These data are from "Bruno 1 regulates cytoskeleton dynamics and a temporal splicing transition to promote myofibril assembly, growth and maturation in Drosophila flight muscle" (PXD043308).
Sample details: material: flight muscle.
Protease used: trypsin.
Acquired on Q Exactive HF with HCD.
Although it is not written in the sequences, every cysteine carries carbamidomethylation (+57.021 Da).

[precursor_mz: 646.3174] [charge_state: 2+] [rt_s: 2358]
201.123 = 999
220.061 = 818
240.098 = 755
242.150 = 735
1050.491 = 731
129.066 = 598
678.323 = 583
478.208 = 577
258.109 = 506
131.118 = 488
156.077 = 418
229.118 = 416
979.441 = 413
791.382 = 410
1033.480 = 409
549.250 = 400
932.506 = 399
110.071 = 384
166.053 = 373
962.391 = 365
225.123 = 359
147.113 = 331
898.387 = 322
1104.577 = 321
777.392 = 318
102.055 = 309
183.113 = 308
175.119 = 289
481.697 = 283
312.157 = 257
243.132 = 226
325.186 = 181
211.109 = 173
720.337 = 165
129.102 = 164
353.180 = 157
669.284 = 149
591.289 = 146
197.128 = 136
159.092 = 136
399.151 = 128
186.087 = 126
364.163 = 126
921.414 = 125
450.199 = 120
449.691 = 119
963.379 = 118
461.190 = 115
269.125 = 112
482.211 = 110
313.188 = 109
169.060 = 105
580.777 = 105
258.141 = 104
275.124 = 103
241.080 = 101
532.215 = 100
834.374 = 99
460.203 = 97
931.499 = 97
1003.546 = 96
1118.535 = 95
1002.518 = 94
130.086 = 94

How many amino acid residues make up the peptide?
Residues: 12.

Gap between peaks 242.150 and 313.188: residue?
A gap of 71.038 fits alanine (A), residue mass 71.037.

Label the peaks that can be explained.
y1 (147.113) | y3 (364.163) | y4 (478.208) | y5 (591.289) | y6 (678.323) | y7 (777.392) | y9 (979.441) | y10 (1050.491) | b2 (242.150) | b3 (313.188) | y1-H2O (129.102) | y1-NH3 (130.086) | y11-H2O 2+ (580.777) | b2-NH3 (225.123)

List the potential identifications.
IQASDVSINCGK - confident